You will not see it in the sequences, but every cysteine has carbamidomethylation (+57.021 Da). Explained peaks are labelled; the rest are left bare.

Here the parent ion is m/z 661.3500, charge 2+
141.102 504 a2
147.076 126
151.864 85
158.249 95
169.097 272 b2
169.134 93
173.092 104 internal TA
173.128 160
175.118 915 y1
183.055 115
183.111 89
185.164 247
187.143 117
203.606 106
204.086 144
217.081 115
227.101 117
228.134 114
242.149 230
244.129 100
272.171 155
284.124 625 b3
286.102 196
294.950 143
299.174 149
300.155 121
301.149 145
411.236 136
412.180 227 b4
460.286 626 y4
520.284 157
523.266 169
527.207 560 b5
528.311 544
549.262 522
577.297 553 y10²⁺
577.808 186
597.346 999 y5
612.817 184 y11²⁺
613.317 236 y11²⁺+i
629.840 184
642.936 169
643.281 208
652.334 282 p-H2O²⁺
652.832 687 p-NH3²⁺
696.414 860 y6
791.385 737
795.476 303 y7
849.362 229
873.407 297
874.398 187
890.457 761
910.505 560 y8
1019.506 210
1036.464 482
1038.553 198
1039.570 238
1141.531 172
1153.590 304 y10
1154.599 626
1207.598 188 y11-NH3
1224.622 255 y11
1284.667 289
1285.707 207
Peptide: PADQDVVHTALR
Est. probability: 90%
Modifications: none
Formula: C56H92N18O19
Calculated monoisotopic mass: 1320.6786 Da
Share of listed intensity explained: 48%
Backbone bonds with an ion: 9 of 11
Source protein: Mitochondrial coenzyme A diphosphatase NUDT8 (NUDT8, Q8WV74)
Residues: 73-84
Precursor neutral mass: 1320.685 Da
Order taken from the database: T9-L11

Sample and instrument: Biological source: Homo sapiens. Fragment ions were generated by HCD.